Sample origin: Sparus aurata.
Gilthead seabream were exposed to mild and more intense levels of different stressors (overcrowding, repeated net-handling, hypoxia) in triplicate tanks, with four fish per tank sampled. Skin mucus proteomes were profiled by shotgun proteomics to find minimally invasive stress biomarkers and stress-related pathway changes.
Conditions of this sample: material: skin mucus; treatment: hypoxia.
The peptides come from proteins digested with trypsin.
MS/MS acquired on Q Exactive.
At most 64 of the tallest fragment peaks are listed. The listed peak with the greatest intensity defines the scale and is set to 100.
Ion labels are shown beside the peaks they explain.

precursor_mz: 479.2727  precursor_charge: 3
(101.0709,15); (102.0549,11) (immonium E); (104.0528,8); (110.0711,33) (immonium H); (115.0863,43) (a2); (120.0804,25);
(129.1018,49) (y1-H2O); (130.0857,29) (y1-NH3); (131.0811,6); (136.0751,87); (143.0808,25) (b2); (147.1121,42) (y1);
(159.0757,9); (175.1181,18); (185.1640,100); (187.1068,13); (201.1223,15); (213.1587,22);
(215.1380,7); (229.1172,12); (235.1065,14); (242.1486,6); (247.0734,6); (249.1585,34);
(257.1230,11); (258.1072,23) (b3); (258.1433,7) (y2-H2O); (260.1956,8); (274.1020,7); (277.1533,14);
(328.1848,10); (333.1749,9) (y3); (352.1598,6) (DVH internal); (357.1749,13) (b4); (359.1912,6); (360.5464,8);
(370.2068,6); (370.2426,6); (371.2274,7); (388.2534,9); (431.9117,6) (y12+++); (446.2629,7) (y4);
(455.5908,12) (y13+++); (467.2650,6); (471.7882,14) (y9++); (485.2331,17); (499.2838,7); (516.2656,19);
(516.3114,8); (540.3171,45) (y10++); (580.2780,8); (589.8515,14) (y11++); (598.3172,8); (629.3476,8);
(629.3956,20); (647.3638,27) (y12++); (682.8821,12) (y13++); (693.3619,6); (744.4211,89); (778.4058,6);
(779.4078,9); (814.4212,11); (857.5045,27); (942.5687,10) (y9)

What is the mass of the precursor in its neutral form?
From (m/z − 1.00728) × 3 we get 1434.796 Da.

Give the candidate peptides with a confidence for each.
1) AADVHAVRAVLGEK, 0.99
Likely interfering peptide: VLDLQQIK (2+), giving b2 = 213.1587, y2 = 260.1956, b3 = 328.1848, y3 = 388.2534, y4 = 516.3114, y5 = 629.3956, y6 = 744.4211, y7 = 857.5045